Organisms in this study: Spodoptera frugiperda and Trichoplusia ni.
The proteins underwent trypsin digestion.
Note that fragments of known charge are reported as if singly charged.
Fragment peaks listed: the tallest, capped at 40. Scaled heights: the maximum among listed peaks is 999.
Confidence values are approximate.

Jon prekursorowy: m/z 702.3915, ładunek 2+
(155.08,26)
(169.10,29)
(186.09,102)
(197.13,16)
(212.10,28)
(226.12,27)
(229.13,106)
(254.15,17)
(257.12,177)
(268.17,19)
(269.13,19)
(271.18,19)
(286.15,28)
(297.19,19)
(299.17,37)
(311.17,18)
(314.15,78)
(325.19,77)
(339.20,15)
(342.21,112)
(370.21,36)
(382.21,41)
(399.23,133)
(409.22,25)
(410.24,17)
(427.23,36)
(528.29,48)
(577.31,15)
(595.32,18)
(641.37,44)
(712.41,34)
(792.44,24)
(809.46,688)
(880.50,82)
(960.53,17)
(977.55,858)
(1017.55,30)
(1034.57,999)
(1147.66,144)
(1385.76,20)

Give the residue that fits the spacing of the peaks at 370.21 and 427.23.
The observed gap, 57.02, agrees with the residue mass of glycine (G), 57.02.

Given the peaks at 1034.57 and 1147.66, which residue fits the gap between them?
A residue mass of 113.08, that of leucine or isoleucine (L/I), matches the observed gap of 113.09.

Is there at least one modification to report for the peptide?
Nope.

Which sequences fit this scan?
* AGGALGPAPALQGPAR - 99%

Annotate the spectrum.
GP internal (155.08), PA internal (169.10), b3 (186.09), GPA internal (226.12), y2-NH3 (229.13), b4 (257.12), LGP internal (268.17), LQG internal (299.17), ALGP internal (339.20), a5 (342.21), b5 (370.21), a6 (399.23), b6-H2O (409.22), PALQ internal (410.24), b6 (427.23), y5 (528.29), b8-H2O (577.31), b8 (595.32), y6 (641.37), y7 (712.41), y8-NH3 (792.44), y8 (809.46), y9 (880.50), y10-NH3 (960.53), y10 (977.55), y11-NH3 (1017.55), y11 (1034.57), y12 (1147.66)